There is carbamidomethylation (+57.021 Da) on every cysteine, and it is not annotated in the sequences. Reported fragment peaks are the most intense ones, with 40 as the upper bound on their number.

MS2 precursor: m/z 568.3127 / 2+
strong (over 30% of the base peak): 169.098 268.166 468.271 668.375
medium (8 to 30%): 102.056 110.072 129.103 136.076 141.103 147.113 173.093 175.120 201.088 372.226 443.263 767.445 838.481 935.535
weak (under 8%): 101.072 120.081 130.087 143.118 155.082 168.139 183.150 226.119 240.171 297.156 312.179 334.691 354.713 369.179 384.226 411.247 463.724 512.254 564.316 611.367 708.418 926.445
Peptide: AEPAVPQAPQK (0.99)
Modifications: none; Elemental formula: C50H82N14O16; Calculated monoisotopic mass: 1134.6033 Da; Error: +6.6 ppm; Share of listed intensity explained: 79%; Protein's organism: Homo sapiens; Neutral mass: 1134.611 Da; Order not shown by the fragments: A1-E2, P6-Q7, P9-Q10
Ions assigned:
imm(Q) 101.072
imm(E) 102.056
y1-H2O+ 129.103
y1-NH3+ 130.087
internal PA-CO 141.103
y1+ 147.113
internal PA 169.098
a2+ 173.093
b2+ 201.088
internal PQ 226.119
internal PAV 268.166
internal PQA 297.156
y6++ 334.691
b4+ 369.179
y3+ 372.226
y7++ 384.226
y4+ 443.263
y9++ 468.271
internal PAVPQA 564.316
y6+ 668.375
y7+ 767.445
y8+ 838.481
y9+ 935.535

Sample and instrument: The sample was sourced from Homo sapiens. Recorded for this sample: strain: SK-MEL-103; material: cells; treatment: bait: FLAG-S-NRAS Q61R; extract: tandem affinity purification (anti-FLAG then S-protein). enzyme=trypsin. MS2 spectra: HCD, acquired on Q Exactive.